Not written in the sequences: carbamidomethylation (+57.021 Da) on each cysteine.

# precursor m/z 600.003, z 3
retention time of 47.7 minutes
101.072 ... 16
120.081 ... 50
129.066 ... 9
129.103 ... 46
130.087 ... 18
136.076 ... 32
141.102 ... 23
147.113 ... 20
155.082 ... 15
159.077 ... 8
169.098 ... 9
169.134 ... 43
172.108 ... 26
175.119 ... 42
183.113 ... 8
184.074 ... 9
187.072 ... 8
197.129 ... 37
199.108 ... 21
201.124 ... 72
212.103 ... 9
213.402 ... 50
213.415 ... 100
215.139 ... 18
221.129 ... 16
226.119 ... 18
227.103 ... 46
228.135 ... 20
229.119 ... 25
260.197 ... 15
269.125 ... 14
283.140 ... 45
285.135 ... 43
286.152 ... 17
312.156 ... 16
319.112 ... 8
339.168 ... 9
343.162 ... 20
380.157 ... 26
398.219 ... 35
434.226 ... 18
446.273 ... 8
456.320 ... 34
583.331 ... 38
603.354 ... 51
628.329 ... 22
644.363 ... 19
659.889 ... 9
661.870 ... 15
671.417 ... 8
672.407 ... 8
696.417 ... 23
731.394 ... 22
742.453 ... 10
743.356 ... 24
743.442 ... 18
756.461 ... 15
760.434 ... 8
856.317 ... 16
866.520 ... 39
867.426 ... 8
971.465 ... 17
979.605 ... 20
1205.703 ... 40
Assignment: GGPGQPVPEIGLLHTVAR
ID confidence: 99%
Modified residues: none
Monoisotopic mass: 1796.9897 Da
Explained intensity: 24%
Residues the ladder does not order: G1-P3, Q5-V7, P8-E9, G11-L12, T15-A17
Assigned peaks: 101.07 imm Q, 175.12 y1, 212.10 b3, 269.13 b4, 283.14 PGQ internal, 380.16 b5-17, 446.27 y4, 583.33 y5, 603.35 y11^2, 696.42 y6, 866.52 y8, 979.61 y9, 1205.70 y11

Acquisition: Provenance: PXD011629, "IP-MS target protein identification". Enzymatic digestion was performed using trypsin. Fragmented using HCD.